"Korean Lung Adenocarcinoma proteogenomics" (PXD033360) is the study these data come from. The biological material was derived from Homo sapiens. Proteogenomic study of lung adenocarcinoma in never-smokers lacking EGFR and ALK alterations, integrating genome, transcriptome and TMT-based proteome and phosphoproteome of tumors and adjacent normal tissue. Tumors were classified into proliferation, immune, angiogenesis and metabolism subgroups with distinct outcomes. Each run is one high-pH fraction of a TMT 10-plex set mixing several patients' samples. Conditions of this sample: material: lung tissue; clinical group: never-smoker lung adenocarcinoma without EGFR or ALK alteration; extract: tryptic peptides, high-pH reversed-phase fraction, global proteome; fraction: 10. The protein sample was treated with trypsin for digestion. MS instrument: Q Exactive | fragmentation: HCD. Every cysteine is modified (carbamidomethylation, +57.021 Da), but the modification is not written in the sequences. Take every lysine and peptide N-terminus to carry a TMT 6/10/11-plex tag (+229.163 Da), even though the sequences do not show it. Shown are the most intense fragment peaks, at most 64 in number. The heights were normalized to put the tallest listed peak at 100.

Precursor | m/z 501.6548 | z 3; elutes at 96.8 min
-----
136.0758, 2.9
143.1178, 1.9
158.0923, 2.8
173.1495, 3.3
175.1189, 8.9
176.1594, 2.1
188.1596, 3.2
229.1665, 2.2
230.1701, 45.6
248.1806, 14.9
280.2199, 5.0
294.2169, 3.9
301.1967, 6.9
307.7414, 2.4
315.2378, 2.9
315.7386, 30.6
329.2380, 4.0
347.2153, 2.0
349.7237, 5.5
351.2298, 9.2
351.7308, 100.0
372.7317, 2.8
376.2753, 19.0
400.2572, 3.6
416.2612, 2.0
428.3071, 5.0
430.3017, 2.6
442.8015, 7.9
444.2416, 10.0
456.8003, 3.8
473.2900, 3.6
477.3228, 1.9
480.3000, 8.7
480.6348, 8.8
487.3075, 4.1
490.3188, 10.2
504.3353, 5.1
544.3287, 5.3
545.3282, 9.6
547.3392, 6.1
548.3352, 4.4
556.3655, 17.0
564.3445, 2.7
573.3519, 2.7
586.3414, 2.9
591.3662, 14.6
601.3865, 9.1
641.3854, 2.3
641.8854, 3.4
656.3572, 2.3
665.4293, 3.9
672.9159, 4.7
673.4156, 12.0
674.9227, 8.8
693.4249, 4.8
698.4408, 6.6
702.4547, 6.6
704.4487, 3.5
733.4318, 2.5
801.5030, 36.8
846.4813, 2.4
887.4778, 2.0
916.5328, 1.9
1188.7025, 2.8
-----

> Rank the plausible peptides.
KDPLTNK
Confidence: very strong, 99%

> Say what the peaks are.
376.2753 [y1] | 490.3188 [y2] | 591.3662 [y3] | 704.4487 [y4] | 801.5030 [y5] | 916.5328 [y6] | 294.2169 [b1++] | 702.4547 [b2] | 351.7308 [b2++] | 400.2572 [b3++] | 456.8003 [b4++] | 564.3445 [b6++] | 473.2900 [y2-NH3] | 573.3519 [y3-H2O] | 230.1701 [tag ion]

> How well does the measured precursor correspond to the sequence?
Theoretical m/z 501.6552; mass error -0.7 ppm.